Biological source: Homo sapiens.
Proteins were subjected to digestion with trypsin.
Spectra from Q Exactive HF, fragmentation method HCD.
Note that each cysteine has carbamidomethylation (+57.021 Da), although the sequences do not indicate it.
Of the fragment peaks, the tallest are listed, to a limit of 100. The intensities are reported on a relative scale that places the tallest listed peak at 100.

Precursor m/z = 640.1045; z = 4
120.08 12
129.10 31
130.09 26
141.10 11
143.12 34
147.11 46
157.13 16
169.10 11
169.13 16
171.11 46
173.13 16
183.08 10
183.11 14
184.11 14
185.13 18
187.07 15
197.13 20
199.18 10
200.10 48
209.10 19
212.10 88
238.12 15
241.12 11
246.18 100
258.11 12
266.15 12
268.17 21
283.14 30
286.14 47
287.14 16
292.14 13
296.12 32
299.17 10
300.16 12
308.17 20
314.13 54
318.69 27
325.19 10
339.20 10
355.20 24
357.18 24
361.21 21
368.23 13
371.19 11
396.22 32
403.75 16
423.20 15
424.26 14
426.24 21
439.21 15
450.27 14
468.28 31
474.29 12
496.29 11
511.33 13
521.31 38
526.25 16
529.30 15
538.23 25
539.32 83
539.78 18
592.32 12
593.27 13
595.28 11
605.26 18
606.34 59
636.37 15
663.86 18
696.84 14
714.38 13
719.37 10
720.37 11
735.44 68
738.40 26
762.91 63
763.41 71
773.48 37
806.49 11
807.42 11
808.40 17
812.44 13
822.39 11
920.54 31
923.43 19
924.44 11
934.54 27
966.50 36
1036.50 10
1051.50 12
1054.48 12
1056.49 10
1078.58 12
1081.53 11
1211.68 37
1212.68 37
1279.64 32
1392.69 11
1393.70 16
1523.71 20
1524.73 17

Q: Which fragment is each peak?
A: 147.11 is y1 +K, 246.18 is y2 +V, 361.21 is y3 +D, 474.29 is y4 +L, 773.48 is y7 +SVL, 920.54 is y8 +F, 529.30 is y9++ +H, 1211.68 is y11 +PG, 606.34 is y11++, 663.86 is y12++ +D, 714.38 is y13++ +T, 762.91 is y14++ +P, 812.44 is y15++ +V, 169.10 is b2 +AP, 355.20 is b4 +SV, 426.24 is b5 +A, 539.32 is b6 +L, 636.37 is b7 +P, 735.44 is b8 +V, 934.54 is b10 +AQ, 129.10 is y1-H2O, 130.09 is y1-NH3, 238.12 is b3-H2O, 521.31 is b6-H2O, 141.10 is a2, 511.33 is a6, 268.17 is internal PVA, 292.14 is internal PGH, 296.12 is internal PTD-H2O, 299.17 is internal VAQ, 314.13 is internal PTD, 325.19 is internal QVP, 396.22 is internal PVAQ, 439.21 is internal PGHF, 468.28 is internal PSVAL, 120.08 is imm(F), 763.41 is y14++ M+1, 1212.68 is y11 M+1

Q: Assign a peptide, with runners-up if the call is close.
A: APSVALPVAQVPTDPGHFSVLLDVK
How sure: near certain
Could also be: none close

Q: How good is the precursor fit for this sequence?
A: Calculated m/z 640.1061 implies an error of -2.5 ppm.

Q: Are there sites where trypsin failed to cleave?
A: Zero.